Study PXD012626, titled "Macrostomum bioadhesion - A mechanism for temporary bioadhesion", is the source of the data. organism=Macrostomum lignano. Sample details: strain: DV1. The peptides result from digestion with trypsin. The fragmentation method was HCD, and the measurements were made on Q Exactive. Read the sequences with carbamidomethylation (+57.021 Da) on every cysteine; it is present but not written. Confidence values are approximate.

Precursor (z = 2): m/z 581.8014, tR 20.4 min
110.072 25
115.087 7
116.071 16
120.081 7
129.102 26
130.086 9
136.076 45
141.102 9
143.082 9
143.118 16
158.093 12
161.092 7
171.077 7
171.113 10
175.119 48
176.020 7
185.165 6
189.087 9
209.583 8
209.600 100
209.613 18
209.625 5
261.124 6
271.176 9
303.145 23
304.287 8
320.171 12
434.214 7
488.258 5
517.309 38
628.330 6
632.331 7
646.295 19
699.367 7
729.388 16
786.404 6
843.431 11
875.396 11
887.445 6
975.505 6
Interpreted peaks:
175.119 y1
517.309 y5
632.331 y6
729.388 y7
843.431 y8
320.171 b2
434.214 b3
646.295 b5
875.396 b8
158.093 y1-NH3
271.176 y2-NH3
303.145 b2-NH3
136.076 Imm-Y
Peptide: YRNPDTGALR
P(correct): 0.99
Mods: none
Elemental formula: C49H79N17O16
Error: -0.7 ppm
Backbone bonds with an ion: 6 of 9
Observed mass: 1161.588 Da